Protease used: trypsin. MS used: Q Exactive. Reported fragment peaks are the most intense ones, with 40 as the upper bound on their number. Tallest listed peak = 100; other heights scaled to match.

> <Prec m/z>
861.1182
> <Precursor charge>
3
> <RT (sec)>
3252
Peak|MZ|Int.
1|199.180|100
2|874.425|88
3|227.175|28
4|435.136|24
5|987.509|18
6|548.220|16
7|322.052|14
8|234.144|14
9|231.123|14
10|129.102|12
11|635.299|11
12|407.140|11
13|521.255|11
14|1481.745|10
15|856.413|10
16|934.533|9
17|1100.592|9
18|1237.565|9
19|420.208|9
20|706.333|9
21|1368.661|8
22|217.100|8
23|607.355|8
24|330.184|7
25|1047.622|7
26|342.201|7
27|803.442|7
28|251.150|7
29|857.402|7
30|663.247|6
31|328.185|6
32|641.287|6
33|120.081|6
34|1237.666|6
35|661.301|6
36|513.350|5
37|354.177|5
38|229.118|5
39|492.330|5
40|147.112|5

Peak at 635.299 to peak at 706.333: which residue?
The residue matching the gap of 71.034 is alanine (A), residue mass 71.037.

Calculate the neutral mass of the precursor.
2580.333 Da, calculated as (m/z − 1.00728) × 3.

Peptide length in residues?
The peptide has 24 residues.

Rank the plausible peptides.
1) LICCDILDVLDKHLIPAANTGESK (prob. 99%)

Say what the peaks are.
y1 +K (147.112), y2 +S (234.144), y4 +GE (420.208), y5 +T (521.255), y6 +N (635.299), y7 +A (706.333), y9 +PA (874.425), y10 +I (987.509), y11 +L (1100.592), b2 +LI (227.175), b3 +C (330.184), b5 +CD (548.220), b6 +I (661.301), b13 (1481.745), y1-H2O (129.102), y9-H2O (856.413), y9-NH3 (857.402), a2 (199.180), int IC (217.100), int DI (229.118), int HL (251.150), int CCD (322.052), int LDV (328.185), int DIL (342.201), int PAAN (354.177), int ICCD (435.136), int KHLI (492.330)

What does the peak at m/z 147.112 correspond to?
m/z 147.112 is labelled y1, which refers to the last residue (K), charge 1+.

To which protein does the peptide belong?
14-3-3 protein epsilon (Ywhae, P62259), residues 95 to 118.